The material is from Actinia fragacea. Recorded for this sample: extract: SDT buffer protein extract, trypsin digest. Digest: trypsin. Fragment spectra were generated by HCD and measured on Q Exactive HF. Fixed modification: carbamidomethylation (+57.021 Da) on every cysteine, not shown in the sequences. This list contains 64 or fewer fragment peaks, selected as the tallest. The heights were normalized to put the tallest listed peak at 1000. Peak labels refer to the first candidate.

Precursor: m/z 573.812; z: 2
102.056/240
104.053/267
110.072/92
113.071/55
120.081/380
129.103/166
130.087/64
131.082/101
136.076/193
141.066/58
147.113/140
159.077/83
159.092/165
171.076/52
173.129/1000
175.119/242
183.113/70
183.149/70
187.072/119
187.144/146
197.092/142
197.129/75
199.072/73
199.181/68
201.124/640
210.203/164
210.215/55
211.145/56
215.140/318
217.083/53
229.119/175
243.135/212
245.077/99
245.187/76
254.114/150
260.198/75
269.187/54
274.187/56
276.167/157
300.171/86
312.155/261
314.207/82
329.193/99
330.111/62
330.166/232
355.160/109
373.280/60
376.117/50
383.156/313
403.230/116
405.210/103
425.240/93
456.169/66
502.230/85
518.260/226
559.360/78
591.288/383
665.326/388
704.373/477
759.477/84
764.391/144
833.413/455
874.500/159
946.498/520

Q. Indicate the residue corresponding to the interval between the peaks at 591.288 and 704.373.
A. A residue mass of 113.084, that of leucine or isoleucine (L/I), matches the observed gap of 113.085.

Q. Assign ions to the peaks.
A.
- y1 +R, 175.119
- y2 +T, 276.167
- y3 +E, 405.210
- y4 +W, 591.288
- y5 +L, 704.373
- y6 +E, 833.413
- y7 +L, 946.498
- b2 +SL, 201.124
- b3 +L, 314.207
- b2-H2O, 183.113
- b4-H2O, 425.240
- a2, 173.129
- Imm-E, 102.056
- Imm-W, 159.092

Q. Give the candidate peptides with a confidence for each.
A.
1) SLLELWETR, 0.99

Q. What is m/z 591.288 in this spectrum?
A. Identity of m/z 591.288: y4 - the last 4 residues (WETR), charge 1+.

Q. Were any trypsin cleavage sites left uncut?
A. It has none.

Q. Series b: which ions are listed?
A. b2 and b3.

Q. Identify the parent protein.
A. Spectrin alpha chain, non-erythrocytic 1-like (LOC116308157, A0A6P8J9G7, Actinia tenebrosa), residues 454 to 462.